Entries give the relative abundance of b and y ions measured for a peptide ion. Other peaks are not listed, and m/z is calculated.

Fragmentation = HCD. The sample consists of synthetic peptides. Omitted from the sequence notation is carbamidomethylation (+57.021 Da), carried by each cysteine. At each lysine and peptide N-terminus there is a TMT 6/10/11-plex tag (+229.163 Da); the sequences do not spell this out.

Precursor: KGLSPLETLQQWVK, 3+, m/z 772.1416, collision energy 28
331.215/2%(y3(2+)) 376.276/50%(y1) 379.270/3%(b3(2+)) 395.245/3%(y4(2+)) 422.786/11%(b4(2+)) 459.274/5%(y5(2+)) 475.344/51%(y2) 527.855/10%(b6(2+)) 566.340/2%(y7(2+)) 592.376/32%(b7(2+))
642.900/47%(b8(2+)) 661.423/57%(y3) 699.442/64%(b9(2+)) 735.930/4%(y10(2+)) 763.471/100%(b10(2+)) 789.482/41%(y4) 827.501/88%(b11(2+)) 844.566/6%(b4) 917.541/24%(y5) 920.540/26%(b12(2+))
970.074/21%(b13(2+)) 1030.625/5%(y6) 1131.672/4%(y7) 1183.745/3%(b7) 1284.793/2%(b8) 1397.877/2%(b9)

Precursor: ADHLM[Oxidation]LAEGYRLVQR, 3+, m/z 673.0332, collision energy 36
175.119/96%(y1) 277.150/37%(b3(2+)) 301.207/26%(b1) 303.178/7%(y2) 333.692/52%(b4(2+)) 402.246/11%(y3) 407.210/63%(b5(2+)) 416.234/96%(b2) 417.751/11%(y6(2+)) 446.262/100%(y7(2+))
463.752/15%(b6(2+)) 499.271/7%(b7(2+)) 515.330/19%(y4) 546.301/7%(y9(2+)) 553.293/81%(b3) 563.792/4%(b8(2+)) 602.844/15%(y10(2+)) 666.377/30%(b4) 801.433/22%(y13(2+)) 813.413/4%(b5)
857.961/4%(b13(2+)) 891.516/15%(y7) 921.990/22%(b14(2+)) 1020.559/4%(y8) 1126.576/4%(b8) 1204.680/4%(y10)

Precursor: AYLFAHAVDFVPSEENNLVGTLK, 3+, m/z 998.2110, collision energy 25
376.276/12%(y1) 466.763/14%(b6(2+)) 489.360/7%(y2) 502.282/27%(b7(2+)) 551.816/21%(b8(2+)) 577.355/1%(b3) 590.407/5%(y3) 609.329/70%(b9(2+)) 647.429/45%(y4) 682.864/93%(b10(2+))
724.423/3%(b4) 732.398/100%(b11(2+)) 746.497/29%(y5) 765.422/49%(y12(2+)) 780.924/3%(b12(2+)) 795.460/8%(b5) 814.956/4%(y13(2+)) 824.440/2%(b13(2+)) 859.581/7%(y6) 888.962/6%(b14(2+))
932.519/6%(b6) 953.483/8%(b15(2+)) 973.624/5%(y7) 1003.556/3%(b7) 1010.504/7%(b16(2+)) 1067.526/16%(b17(2+)) 1087.667/6%(y8) 1099.586/1%(y18(2+)) 1102.625/5%(b8) 1124.068/25%(b18(2+))
1173.602/18%(b19(2+)) 1202.113/3%(b20(2+)) 1216.710/6%(y9) 1217.652/6%(b9) 1252.637/3%(b21(2+)) 1309.179/2%(b22(2+)) 1345.752/3%(y10) 1346.713/1%(y22(2+)) 1364.720/7%(b10) 1432.785/4%(y11)
1463.788/30%(b11) 1529.837/73%(y12) 1628.906/4%(y13) 1775.974/1%(y14) 1891.001/2%(y15)

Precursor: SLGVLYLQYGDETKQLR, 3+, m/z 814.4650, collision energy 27
175.119/20%(y1) 288.203/3%(y2) 317.202/12%(b1) 387.263/4%(y4(2+)) 416.262/4%(y3) 430.286/10%(b2) 437.787/21%(y5(2+)) 487.308/6%(b3) 502.309/100%(y6(2+)) 559.822/4%(y7(2+))
586.376/17%(b4) 588.333/7%(y8(2+)) 669.864/14%(y9(2+)) 699.460/28%(b5) 733.894/11%(y10(2+)) 790.436/15%(y11(2+)) 862.524/26%(b6) 871.967/11%(y12(2+)) 874.567/3%(y5) 928.509/7%(y13(2+))
975.608/10%(b7) 978.044/3%(y14(2+)) 1006.554/14%(y15(2+)) 1013.567/4%(b14(2+)) 1063.096/8%(y16(2+)) 1077.596/5%(b15(2+)) 1103.666/8%(b8) 1118.637/2%(y7) 1134.138/9%(b16(2+)) 1175.658/6%(y8)
1338.721/6%(y9) 1438.778/10%(b11) 1466.780/3%(y10)

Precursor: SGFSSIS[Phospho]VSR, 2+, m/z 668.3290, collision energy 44
175.119/100%(y1) 262.151/20%(y2) 317.202/27%(b1) 361.219/10%(y3) 374.224/28%(b2) 521.292/33%(b3) 608.324/42%(b4) 695.356/53%(b5) 808.440/8%(b6)

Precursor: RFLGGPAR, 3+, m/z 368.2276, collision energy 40
172.108/14%(y3(2+)) 175.119/100%(y1) 193.639/31%(b1(2+)) 200.619/1%(y4(2+)) 229.130/8%(y5(2+)) 246.156/17%(y2) 267.173/4%(b2(2+)) 323.716/4%(b3(2+)) 343.209/15%(y3) 352.226/16%(b4(2+))
380.737/43%(b5(2+)) 386.271/6%(b1) 400.230/17%(y4) 429.263/4%(b6(2+)) 457.252/60%(y5) 570.336/15%(y6) 703.445/4%(b4) 717.404/13%(y7) 760.467/8%(b5)

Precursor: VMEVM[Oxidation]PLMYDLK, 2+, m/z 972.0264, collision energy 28
329.239/42%(b1) 376.276/36%(y1) 460.279/12%(b2) 489.360/100%(y2) 589.322/31%(b3) 604.387/14%(y3) 628.335/1%(y8(2+)) 688.390/37%(b4) 767.450/15%(y4) 835.426/37%(b5)
898.491/12%(y5) 1011.575/4%(y6) 1045.562/8%(b7) 1108.627/57%(y7) 1176.603/8%(b8) 1255.663/11%(y8) 1339.666/7%(b9) 1354.731/5%(y9) 1454.693/30%(b10) 1483.774/3%(y10)
1567.777/5%(b11) 1614.814/11%(y11)

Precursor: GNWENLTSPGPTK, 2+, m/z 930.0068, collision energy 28
376.276/33%(y1) 574.376/8%(y3) 587.314/8%(b3) 716.357/17%(b4) 728.450/100%(y5) 815.482/33%(y6) 830.399/17%(b5) 916.530/25%(y7) 943.484/25%(b6) 1044.531/33%(b7)
1131.563/42%(b8) 1143.657/17%(y9)

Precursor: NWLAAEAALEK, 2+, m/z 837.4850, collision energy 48
344.213/100%(b1) 376.276/22%(y1) 505.318/10%(y2) 530.292/43%(b2) 618.402/5%(y3) 643.377/23%(b3) 689.440/3%(y4) 714.414/16%(b4) 760.477/3%(y5) 785.451/7%(b5)
914.493/6%(b6) 985.530/2%(b7)

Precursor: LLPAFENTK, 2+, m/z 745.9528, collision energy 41
343.254/100%(b1) 376.276/18%(y1) 434.242/1%(y5(2+)) 456.338/39%(b2) 477.323/14%(y2) 553.391/2%(b3) 591.366/17%(y3) 624.428/7%(b4) 720.409/10%(y4) 771.497/3%(b5)
867.477/9%(y5) 900.539/2%(b6) 938.514/6%(y6) 1014.582/2%(b7) 1035.567/24%(y7) 1148.651/4%(y8)

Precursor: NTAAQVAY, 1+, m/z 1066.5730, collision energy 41
182.081/2%(y1) 253.118/1%(y2) 344.213/67%(b1) 445.261/83%(b2) 516.298/100%(b3) 587.335/80%(b4) 715.394/42%(b5) 814.462/3%(b6)